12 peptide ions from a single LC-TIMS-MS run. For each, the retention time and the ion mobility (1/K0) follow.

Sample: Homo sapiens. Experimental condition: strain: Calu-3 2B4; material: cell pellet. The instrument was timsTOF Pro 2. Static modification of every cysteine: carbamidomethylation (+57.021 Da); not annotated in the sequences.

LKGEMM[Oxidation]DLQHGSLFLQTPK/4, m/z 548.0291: 51.9 min, 1/K0 0.834
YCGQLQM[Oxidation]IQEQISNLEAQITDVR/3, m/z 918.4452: 56.8 min, 1/K0 1.072
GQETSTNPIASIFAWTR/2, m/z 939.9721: 55.5 min, 1/K0 1.141
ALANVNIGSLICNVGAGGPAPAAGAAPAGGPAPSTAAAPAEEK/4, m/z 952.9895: 50.9 min, 1/K0 1.187
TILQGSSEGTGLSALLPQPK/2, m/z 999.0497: 50.8 min, 1/K0 1.159
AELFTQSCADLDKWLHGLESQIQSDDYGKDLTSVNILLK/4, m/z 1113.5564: 58.0 min, 1/K0 1.226
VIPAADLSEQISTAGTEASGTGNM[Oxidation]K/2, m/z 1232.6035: 43.2 min, 1/K0 1.270
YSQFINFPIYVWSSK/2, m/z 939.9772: 55.2 min, 1/K0 1.153
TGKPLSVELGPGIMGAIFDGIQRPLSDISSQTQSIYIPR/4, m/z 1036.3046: 58.0 min, 1/K0 0.964
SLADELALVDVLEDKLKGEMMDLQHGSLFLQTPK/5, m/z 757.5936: 58.4 min, 1/K0 0.998
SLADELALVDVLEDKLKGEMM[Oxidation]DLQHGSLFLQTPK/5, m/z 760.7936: 58.4 min, 1/K0 0.980
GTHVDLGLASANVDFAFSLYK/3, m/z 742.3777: 54.8 min, 1/K0 1.042